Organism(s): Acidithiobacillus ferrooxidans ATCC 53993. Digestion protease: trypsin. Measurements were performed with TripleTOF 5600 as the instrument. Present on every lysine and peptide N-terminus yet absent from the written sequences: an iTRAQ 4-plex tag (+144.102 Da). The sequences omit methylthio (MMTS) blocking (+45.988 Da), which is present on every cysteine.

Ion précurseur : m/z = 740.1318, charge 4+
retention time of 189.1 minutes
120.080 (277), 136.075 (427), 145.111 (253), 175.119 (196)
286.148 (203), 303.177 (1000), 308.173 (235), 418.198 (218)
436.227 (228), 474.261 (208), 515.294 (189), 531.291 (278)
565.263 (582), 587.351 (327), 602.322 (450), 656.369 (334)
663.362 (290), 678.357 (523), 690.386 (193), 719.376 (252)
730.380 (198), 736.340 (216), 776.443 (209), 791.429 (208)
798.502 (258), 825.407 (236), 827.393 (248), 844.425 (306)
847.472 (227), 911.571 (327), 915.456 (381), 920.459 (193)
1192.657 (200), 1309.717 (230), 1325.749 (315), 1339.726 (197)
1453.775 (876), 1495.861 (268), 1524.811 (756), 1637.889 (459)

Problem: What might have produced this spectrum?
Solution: YQELLEKFNALYELANQALDQR, confident, 99%

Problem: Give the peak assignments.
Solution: [(175.119, "y1"), (303.177, "y2"), (418.198, "y3"), (531.291, "y4"), (602.322, "y5"), (730.380, "y6"), (844.425, "y7"), (915.456, "y8"), (308.173, "b1"), (436.227, "b2"), (565.263, "b3"), (678.357, "b4"), (791.429, "b5"), (920.459, "b6"), (1192.657, "b7"), (1339.726, "b8"), (1453.775, "b9"), (1524.811, "b10"), (1637.889, "b11"), (286.148, "y2-NH3"), (827.393, "y7-NH3"), (120.080, "imm F"), (136.075, "imm Y")]

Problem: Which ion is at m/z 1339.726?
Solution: The peak at m/z 1339.726 comes from b8, that is, the first 8 residues (YQELLEKF), charge 1+.

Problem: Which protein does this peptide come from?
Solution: Uncharacterized protein (A4H96_06305, A0A179BK08), residues 165 to 186; it is shared, with other genes numbering 1.

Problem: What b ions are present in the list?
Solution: b1, b2, b3, b4, b5, b6, b7, b8, b9, b10 and b11.

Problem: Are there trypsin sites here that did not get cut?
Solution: Total missed: 1 (after K7).